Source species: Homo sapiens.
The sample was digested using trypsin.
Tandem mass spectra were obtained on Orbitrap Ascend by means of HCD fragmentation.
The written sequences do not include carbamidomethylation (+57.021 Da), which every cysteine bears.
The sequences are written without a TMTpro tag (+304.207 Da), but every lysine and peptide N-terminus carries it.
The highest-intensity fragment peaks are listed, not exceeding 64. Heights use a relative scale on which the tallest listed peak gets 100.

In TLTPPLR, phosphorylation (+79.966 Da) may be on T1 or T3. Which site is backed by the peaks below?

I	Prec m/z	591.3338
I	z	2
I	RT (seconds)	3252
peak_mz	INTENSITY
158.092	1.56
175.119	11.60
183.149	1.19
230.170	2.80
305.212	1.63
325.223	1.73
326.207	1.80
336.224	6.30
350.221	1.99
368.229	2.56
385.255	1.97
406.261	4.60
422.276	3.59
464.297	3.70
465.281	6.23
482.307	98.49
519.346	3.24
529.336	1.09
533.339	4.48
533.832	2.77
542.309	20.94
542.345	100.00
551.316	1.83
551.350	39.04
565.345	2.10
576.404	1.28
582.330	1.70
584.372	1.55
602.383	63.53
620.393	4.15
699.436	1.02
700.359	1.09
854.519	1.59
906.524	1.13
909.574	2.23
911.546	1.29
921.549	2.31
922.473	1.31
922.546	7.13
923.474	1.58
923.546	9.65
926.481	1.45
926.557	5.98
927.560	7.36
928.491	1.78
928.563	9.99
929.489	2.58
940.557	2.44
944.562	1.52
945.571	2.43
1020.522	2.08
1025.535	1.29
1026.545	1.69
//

Ion(s) b1 at 406.261 and b2 at 519.346: match for T3, no match for T1. T3 bears the modification, and the peptide is TLT[+79.9663]PPLR.

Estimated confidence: 0.99
Interpreted peaks: precursor-H3PO4++ = 542.345; y4 = 482.307; b3-H3PO4 = 602.383; y1 = 175.119; y4-NH3 = 465.281; b1 = 406.261; y4-H2O = 464.297; b2 = 519.346; y3-NH3 = 368.229; b6-H3PO4 = 909.574; y5-H3PO4 = 565.345; y3 = 385.255; precursor-H2O++ = 582.330; intact tag = 305.212; y1-NH3 = 158.092; b3 = 700.359; b4-H3PO4 = 699.436